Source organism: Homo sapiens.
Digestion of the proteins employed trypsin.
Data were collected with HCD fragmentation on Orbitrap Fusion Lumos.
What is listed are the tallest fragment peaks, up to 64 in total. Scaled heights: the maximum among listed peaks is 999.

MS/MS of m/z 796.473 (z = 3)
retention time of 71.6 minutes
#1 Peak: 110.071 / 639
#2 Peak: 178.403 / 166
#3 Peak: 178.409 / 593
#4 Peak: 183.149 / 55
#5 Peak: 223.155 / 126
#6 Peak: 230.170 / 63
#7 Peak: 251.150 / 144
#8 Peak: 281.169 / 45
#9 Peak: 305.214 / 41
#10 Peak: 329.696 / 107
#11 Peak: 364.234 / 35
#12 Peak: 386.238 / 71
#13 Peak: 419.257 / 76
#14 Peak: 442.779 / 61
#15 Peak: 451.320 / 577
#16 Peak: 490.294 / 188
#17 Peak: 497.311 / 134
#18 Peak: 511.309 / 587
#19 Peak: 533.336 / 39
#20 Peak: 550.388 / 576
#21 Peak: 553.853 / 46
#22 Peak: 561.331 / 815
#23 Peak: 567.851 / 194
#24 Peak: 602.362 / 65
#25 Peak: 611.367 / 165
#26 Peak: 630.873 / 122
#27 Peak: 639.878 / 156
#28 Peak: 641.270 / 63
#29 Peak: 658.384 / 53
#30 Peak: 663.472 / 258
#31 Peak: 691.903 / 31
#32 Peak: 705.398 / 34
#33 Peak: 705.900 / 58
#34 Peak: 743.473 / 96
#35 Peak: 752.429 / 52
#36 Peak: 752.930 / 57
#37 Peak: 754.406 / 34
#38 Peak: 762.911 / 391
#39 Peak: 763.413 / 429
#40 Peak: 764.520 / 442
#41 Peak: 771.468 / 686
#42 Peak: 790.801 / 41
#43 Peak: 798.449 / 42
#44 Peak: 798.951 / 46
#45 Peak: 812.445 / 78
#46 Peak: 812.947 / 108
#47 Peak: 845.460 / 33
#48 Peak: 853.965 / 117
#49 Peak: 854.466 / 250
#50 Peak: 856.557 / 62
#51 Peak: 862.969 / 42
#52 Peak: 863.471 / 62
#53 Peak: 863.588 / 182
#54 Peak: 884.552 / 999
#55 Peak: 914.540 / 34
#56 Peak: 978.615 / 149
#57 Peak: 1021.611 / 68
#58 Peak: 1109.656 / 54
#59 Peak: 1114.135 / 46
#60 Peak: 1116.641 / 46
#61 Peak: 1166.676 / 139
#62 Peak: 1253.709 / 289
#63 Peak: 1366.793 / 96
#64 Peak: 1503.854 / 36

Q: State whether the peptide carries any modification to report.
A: Modified: yes (a TMTpro tag on the N-terminus and a TMTpro tag on K17).

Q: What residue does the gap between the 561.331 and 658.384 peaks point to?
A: A gap of 97.053 fits proline (P), residue mass 97.053.

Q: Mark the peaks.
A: 451.320 (y1+); 550.388 (y2+); 663.472 (y3+); 764.520 (y4+); 863.588 (y5+); 978.615 (y6+); 1109.656 (y7+); 1166.676 (y8+); 1253.709 (y9+); 1366.793 (y10+); 1503.854 (y11+); 752.429 (y11++); 419.257 (b1+); 490.294 (b2+); 561.331 (b3+); 658.384 (b4+); 771.468 (b5+); 884.552 (b6+); 1021.611 (b7+); 511.309 (b7++); 567.851 (b8++); 611.367 (b9++); 639.878 (b10++); 705.398 (b11++); 762.911 (b12++); 812.445 (b13++); 862.969 (b14++); 602.362 (b9-H2O++); 630.873 (b10-H2O++); 754.406 (b12-NH3++); 853.965 (b14-H2O++); 533.336 (a3+); 743.473 (a5+); 856.557 (a6+); 790.801 (p-NH3+++); 223.155 (int LH-CO); 251.150 (int LH); 364.234 (int ILH); 110.071 (Imm-H); 305.214 (intact tag); 705.900 (b11++ isotope); 752.930 (y11++ isotope); 763.413 (b12++ isotope); 812.947 (b13++ isotope); 863.471 (b14++ isotope)

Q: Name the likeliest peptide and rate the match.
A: (tmtpro)-NAAPILHLSGMDVTIVK(tmtpro), 0.99

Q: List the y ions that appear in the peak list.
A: y1, y2, y3, y4, y5, y6, y7, y8, y9, y10 and y11.

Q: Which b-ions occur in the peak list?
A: b1, b2, b3, b4, b5, b6, b7, b8, b9, b10, b11, b12, b13 and b14.

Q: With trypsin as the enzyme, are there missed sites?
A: No site was missed.